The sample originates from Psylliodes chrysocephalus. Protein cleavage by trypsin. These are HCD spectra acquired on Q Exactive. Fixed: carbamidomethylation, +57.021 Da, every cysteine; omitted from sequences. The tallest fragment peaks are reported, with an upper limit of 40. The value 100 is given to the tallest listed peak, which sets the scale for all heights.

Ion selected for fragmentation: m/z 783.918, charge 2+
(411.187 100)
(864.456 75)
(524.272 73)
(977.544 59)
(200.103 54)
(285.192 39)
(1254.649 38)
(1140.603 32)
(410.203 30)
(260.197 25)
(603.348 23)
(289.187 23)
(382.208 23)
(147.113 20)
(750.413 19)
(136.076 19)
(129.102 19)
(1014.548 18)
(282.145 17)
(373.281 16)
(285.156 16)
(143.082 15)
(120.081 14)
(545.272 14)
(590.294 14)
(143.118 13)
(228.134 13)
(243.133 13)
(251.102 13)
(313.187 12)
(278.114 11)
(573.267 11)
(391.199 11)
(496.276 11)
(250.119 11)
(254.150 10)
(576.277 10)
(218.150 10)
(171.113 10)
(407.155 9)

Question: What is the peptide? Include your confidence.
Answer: AAGLNYINFSNIAAK, probability 99%

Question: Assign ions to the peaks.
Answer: 864.456 [y8+], 977.544 [y9+], 200.103 [b3+], 285.192 [a4+], 1254.649 [y11+], 1140.603 [y10+], 410.203 [b5-NH3+], 603.348 [y6+], 289.187 [y3+], 147.113 [y1+], 750.413 [y7+], 136.076 [imm. Y], 129.102 [y1-H2O+], 285.156 [internal GLN], 143.082 [b2+], 120.081 [imm. F], 590.294 [b6+], 143.118 [internal GL-CO], 228.134 [internal LN], 313.187 [b4+], 278.114 [internal NY], 573.267 [b6-NH3+], 391.199 [internal LNY], 250.119 [internal NY-CO], 218.150 [y2+], 171.113 [internal GL]

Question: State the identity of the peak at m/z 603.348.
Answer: m/z 603.348 is identified as y6+, representing the last 6 residues (SNIAAK), charge 1+.

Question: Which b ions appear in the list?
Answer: b2, b3, b4 and b6.

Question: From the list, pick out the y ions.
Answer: y1, y2, y3, y6, y7, y8, y9, y10 and y11.